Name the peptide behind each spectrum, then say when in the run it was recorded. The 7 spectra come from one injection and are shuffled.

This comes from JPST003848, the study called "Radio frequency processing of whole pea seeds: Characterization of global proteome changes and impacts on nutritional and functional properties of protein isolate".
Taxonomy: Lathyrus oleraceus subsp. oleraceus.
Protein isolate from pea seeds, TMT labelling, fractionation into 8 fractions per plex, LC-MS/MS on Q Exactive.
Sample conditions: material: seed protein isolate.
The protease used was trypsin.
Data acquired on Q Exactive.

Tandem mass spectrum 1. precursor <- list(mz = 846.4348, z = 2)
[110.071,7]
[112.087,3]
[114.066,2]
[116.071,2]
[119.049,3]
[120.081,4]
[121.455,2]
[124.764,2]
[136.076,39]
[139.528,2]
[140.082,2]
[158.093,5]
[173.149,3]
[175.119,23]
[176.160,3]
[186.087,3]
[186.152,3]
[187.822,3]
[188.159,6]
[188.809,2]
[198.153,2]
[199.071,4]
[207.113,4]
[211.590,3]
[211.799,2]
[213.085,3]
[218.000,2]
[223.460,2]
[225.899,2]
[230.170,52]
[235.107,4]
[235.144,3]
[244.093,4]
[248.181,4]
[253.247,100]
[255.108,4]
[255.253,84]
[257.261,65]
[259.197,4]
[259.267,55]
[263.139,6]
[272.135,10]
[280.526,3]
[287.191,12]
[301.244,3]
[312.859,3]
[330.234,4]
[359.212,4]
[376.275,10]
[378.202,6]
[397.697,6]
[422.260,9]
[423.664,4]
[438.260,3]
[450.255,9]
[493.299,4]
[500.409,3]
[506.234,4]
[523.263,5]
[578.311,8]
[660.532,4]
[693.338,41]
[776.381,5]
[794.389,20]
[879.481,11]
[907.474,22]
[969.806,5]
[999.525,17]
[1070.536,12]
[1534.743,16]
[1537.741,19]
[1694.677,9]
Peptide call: [TMT6plex]-GYQDTLYVYANR, probability 0.99
Peaks accounted for: y1 175.119 | y4 523.263 | y8 999.525 | b1 287.191 | b2 450.255 | b3 578.311 | b4 693.338 | b5 794.389 | b6 907.474 | b7 1070.536 | y1-NH3 158.093 | y2-NH3 272.135 | y4-NH3 506.234 | b5-H2O 776.381 | a1 259.197 | a2 422.260 | a6 879.481 | int TLY 378.202 | immonium R-NH3 112.087 | immonium Y 136.076 | whole tag 230.170
tR = 49.8 min

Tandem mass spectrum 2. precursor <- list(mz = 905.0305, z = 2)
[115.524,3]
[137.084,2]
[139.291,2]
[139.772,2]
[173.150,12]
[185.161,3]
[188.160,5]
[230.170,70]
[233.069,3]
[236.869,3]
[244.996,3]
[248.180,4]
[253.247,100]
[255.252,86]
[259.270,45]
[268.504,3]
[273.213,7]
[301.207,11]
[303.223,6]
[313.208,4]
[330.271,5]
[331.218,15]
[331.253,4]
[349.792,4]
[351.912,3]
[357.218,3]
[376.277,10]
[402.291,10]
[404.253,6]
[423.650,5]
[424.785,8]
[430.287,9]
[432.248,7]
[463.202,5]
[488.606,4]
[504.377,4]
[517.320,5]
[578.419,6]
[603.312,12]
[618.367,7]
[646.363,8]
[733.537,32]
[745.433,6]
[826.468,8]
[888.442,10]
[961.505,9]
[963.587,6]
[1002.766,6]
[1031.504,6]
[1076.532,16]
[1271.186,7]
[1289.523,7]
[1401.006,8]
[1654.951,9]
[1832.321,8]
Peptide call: [TMT6plex]-TVSEVTDDK[TMT6plex]K[TMT6plex], probability 0.99
Peaks accounted for: y1 376.277 | y2 733.537 | y4 963.587 | b1 331.218 | b2 430.287 | b3 517.320 | b4 646.363 | b5 745.433 | b7 961.505 | b8 1076.532 | a1 303.223 | a2 402.291 | a4 618.367 | whole tag 230.170
tR = 35.5 min

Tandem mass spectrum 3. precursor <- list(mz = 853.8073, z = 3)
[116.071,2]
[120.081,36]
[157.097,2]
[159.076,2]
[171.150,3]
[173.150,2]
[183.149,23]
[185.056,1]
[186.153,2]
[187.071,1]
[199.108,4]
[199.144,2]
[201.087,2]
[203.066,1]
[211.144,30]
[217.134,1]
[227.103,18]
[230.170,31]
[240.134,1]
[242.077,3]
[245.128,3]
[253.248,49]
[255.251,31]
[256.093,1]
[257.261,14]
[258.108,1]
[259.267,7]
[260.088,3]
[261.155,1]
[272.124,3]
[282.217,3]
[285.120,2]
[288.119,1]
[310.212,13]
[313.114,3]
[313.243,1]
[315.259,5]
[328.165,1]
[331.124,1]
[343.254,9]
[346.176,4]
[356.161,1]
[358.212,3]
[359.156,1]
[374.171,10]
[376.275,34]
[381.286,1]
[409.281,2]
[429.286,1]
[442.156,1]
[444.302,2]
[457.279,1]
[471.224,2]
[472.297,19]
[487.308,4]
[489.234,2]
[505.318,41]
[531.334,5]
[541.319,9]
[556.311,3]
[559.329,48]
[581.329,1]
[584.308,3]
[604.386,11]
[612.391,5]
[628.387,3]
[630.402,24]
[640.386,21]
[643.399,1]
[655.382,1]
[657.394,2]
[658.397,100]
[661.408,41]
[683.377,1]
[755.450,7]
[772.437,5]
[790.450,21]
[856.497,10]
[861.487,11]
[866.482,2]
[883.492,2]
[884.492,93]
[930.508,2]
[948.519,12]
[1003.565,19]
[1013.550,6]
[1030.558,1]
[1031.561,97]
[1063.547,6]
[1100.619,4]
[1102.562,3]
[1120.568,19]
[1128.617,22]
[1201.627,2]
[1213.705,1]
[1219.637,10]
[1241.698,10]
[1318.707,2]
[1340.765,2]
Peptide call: [TMT6plex]-IESVPEFPLVVGDSAEGVEK[TMT6plex], probability 0.99
Peaks accounted for: y1 376.275 | y2 505.318 | y3 604.386 | y4 661.408 | y5 790.450 | y6 861.487 | y7 948.519 | y8 1063.547 | y9 1120.568 | y10 1219.637 | y11 1318.707 | b1 343.254 | b2 472.297 | b3 559.329 | b4 658.397 | b5 755.450 | b6 884.492 | b7 1031.561 | b8 1128.617 | b9 1241.698 | b10 1340.765 | y2-H2O 487.308 | y4-H2O 643.399 | y5-H2O 772.437 | y7-H2O 930.508 | y9-H2O 1102.562 | y10-H2O 1201.627 | b3-H2O 541.319 | b4-H2O 640.386 | b6-H2O 866.482 | b7-H2O 1013.550 | a1 315.259 | a2 444.302 | a3 531.334 | a4 630.402 | a6 856.497 | a7 1003.565 | a8 1100.619 | a9 1213.705 | int VG 157.097 | int SA 159.076 | int VV-CO 171.150 | int PL-CO 183.149 | int DS-H2O 185.056 | int EG 187.071 | int PE-CO 199.108 | int VV 199.144 | int AE 201.087 | int DS 203.066 | int PL 211.144 | int FP-CO 217.134 | int PE 227.103 | int GDS-H2O 242.077 | int FP 245.128 | int AEG 258.108 | int GDS 260.088 | int VGD 272.124 | int SAE 288.119 | int PLV 310.212 | int GDSA 331.124 | int PEF-H2O 356.161 | int FPL 358.212 | int VGDS 359.156 | int PEF 374.171 | int PLVV 409.281 | int FPLV 457.279 | int PEFP 471.224 | int PLVVGD 581.329 | int PEFPL 584.308 | int PEFPLV 683.377 | immonium F 120.081 | whole tag 230.170
tR = 80.0 min

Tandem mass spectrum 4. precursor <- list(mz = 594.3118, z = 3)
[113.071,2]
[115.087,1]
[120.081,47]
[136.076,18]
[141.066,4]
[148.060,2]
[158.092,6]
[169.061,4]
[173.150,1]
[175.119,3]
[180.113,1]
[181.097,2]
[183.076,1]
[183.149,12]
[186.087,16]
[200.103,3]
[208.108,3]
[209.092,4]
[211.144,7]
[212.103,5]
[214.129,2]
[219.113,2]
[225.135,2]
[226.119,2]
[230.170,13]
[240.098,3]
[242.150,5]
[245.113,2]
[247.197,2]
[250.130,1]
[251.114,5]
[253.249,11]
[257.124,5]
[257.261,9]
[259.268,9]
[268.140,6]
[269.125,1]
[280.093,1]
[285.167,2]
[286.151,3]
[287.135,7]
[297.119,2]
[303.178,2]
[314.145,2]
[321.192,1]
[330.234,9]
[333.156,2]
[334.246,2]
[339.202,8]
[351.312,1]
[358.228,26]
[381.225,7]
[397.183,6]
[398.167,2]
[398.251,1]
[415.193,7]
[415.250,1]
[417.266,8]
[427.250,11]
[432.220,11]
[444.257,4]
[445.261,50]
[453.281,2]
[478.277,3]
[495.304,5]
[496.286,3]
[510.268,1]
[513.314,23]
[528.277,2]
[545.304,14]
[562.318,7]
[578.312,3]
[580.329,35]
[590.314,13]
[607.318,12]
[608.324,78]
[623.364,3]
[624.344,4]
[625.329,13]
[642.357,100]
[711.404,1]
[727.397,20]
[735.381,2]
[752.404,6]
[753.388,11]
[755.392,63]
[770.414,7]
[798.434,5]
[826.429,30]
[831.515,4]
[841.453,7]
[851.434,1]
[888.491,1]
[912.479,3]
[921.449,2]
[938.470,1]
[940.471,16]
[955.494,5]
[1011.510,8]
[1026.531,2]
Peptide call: [TMT6plex]-QSYFANAQPLQRE, probability 0.99
Peaks accounted for: y1 148.060 | y3 432.220 | y4 545.304 | y5 642.357 | y6 770.414 | y7 841.453 | y8 955.494 | y9 1026.531 | b1 358.228 | b2 445.261 | b3 608.324 | b4 755.392 | b5 826.429 | b6 940.471 | b7 1011.510 | y2-H2O 286.151 | y2-NH3 287.135 | y3-NH3 415.193 | y4-NH3 528.277 | y5-H2O 624.344 | y5-NH3 625.329 | y6-H2O 752.404 | y6-NH3 753.388 | y8-NH3 938.470 | b2-H2O 427.250 | b3-H2O 590.314 | a1 330.234 | a2 417.266 | a3 580.329 | a4 727.397 | a5 798.434 | a6 912.479 | int AN-CO 158.092 | int PL-CO 183.149 | int AN 186.087 | int AQ 200.103 | int PL 211.144 | int FA 219.113 | int QP 226.119 | int LQ 242.150 | int ANA 257.124 | int QR 285.167 | int NAQ 314.145 | int FAN 333.156 | int QPL 339.202 | int LQR 398.251 | int PLQR 495.304 | immonium F 120.081 | immonium Y 136.076 | whole tag 230.170
tR = 44.9 min

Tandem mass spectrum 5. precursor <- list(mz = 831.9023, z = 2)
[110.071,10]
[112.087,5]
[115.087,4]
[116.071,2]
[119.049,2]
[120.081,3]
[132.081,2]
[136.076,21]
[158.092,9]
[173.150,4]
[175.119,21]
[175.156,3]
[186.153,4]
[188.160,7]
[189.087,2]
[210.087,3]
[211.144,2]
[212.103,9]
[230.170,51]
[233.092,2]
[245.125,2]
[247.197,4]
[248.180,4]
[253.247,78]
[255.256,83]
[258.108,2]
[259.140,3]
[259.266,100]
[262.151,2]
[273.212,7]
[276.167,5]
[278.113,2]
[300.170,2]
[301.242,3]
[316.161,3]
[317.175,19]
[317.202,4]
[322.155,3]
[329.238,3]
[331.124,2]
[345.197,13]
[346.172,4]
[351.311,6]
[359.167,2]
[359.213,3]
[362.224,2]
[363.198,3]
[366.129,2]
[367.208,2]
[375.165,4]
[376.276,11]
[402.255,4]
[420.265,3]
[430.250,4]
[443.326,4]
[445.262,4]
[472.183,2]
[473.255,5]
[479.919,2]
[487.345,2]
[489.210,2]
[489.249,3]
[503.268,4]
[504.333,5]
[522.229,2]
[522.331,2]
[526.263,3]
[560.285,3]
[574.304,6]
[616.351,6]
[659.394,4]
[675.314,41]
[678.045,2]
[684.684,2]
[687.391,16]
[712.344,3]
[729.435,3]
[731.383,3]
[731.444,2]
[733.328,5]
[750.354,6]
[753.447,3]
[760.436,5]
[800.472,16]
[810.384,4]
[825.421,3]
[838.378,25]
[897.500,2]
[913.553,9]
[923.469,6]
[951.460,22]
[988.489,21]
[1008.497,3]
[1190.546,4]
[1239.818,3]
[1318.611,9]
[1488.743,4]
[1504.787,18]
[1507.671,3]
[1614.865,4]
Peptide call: [TMT6plex]-DQSDYLWYSTR, probability 0.99
Peaks accounted for: y1 175.119 | y2 276.167 | y3 363.198 | y4 526.263 | y5 712.344 | y6 825.421 | y7 988.489 | y9 1190.546 | y10 1318.611 | b1 345.197 | b2 473.255 | b3 560.285 | b4 675.314 | b5 838.378 | b6 951.460 | y1-NH3 158.092 | y2-NH3 259.140 | y3-NH3 346.172 | a1 317.202 | a2 445.262 | a5 810.384 | a6 923.469 | int QSD 331.124 | int SDY 366.129 | immonium R-NH3 112.087 | immonium Y 136.076 | whole tag 230.170
tR = 52.0 min

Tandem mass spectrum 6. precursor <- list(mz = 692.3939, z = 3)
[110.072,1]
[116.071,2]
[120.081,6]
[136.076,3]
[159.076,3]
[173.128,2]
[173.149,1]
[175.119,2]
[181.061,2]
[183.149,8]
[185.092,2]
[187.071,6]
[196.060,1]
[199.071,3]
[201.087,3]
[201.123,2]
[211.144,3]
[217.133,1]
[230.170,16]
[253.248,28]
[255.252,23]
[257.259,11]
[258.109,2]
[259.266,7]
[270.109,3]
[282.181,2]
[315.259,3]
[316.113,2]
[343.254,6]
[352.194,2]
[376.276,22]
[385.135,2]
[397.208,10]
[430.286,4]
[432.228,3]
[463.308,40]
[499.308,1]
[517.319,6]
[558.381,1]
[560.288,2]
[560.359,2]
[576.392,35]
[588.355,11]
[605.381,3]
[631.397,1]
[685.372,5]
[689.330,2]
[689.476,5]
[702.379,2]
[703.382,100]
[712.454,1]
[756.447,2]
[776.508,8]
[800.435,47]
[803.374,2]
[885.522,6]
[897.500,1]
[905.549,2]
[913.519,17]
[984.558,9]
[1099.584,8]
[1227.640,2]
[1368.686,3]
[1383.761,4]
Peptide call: [TMT6plex]-LSSADPIADAESIISK[TMT6plex], probability 0.99
Peaks accounted for: y1 376.276 | y2 463.308 | y3 576.392 | y4 689.476 | y5 776.508 | y6 905.549 | b1 343.254 | b2 430.286 | b3 517.319 | b4 588.355 | b5 703.382 | b6 800.435 | b7 913.519 | b8 984.558 | b9 1099.584 | y3-H2O 558.381 | b3-H2O 499.308 | b5-H2O 685.372 | b12-H2O 1368.686 | a1 315.259 | a4 560.359 | a7 885.522 | int SA 159.076 | int SI-CO 173.128 | int PI-CO 183.149 | int AD 187.071 | int AE 201.087 | int SI 201.123 | int PI 211.144 | int ADA 258.109 | int PIA 282.181 | int DAE 316.113 | int ADPI 397.208 | whole tag 230.170
tR = 78.3 min

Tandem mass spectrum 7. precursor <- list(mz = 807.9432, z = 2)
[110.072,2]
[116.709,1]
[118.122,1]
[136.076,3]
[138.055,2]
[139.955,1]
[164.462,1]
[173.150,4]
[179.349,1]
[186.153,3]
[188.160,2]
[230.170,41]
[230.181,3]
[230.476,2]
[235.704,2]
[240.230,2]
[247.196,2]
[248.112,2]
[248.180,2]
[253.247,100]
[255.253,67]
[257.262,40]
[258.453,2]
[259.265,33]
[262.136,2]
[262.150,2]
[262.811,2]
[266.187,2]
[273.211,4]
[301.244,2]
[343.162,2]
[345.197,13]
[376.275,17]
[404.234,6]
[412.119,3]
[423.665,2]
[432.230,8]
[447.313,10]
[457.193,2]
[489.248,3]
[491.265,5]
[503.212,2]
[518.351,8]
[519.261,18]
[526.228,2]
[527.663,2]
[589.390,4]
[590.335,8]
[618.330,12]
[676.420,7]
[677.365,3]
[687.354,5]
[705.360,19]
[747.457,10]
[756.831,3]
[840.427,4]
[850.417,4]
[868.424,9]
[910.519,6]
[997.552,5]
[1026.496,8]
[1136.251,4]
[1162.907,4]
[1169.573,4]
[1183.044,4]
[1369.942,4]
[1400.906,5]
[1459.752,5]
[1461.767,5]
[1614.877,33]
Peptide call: [TMT6plex]-DSSVSYASAAAK[TMT6plex], probability 0.99
Peaks accounted for: y1 376.275 | y2 447.313 | y3 518.351 | y4 589.390 | y5 676.420 | y6 747.457 | y7 910.519 | y8 997.552 | b1 345.197 | b2 432.230 | b3 519.261 | b4 618.330 | b5 705.360 | b6 868.424 | b8 1026.496 | b5-H2O 687.354 | b6-H2O 850.417 | a2 404.234 | a3 491.265 | a4 590.335 | a5 677.365 | a6 840.427 | p 1614.877 | immonium Y 136.076 | whole tag 230.170
tR = 37.7 min